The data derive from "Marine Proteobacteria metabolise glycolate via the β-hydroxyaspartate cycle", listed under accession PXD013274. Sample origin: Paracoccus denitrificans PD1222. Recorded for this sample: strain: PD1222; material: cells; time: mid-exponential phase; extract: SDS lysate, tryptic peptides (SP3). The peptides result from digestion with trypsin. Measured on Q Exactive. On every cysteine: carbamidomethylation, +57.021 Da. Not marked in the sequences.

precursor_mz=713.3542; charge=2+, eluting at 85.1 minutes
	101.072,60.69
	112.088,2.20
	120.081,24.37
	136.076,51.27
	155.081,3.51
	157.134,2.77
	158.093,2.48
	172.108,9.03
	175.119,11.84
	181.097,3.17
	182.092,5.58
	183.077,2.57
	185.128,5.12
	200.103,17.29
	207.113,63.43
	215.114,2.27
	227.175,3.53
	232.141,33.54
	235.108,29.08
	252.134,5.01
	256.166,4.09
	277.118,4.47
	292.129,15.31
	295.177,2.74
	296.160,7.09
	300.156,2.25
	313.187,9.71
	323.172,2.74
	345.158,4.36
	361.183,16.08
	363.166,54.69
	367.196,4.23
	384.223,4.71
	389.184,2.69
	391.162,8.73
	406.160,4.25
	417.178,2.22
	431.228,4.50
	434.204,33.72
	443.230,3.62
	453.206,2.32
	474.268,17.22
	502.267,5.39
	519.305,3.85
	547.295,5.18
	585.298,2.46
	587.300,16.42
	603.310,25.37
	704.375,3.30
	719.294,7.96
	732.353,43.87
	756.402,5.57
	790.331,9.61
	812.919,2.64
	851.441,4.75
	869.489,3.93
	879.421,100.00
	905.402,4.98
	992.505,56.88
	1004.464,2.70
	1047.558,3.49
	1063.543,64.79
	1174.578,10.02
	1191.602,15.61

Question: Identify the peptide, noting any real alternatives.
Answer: AYQALFEEIEGR
How sure: 99%

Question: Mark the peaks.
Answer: imm(Q) at 101.072, imm(R-NH3) at 112.088, imm(F) at 120.081, imm(Y) at 136.076, int. AL-CO at 157.134, y1-NH3 at 158.093, int. QA-CO at 172.108, y1 at 175.119, int. AL at 185.128, int. QA at 200.103, a2 at 207.113, y2-NH3 at 215.114, y2 at 232.141, b2 at 235.108, int. FE at 277.118, int. YQ at 292.129, int. IEG at 300.156, int. QAL at 313.187, b3-H2O at 345.158, y3 at 361.183, b3 at 363.166, int. FEE at 406.160, b4-NH3 at 417.178, b4 at 434.204, y4 at 474.268, y5-H2O at 585.298, y10-H2O²⁺ at 587.300, y5 at 603.310, y6 at 732.353, y7 at 879.421, y8 at 992.505, y9 at 1063.543, y10-NH3 at 1174.578, y10 at 1191.602

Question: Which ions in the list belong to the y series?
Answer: y1, y2, y3, y4, y5, y6, y7, y8, y9 and y10.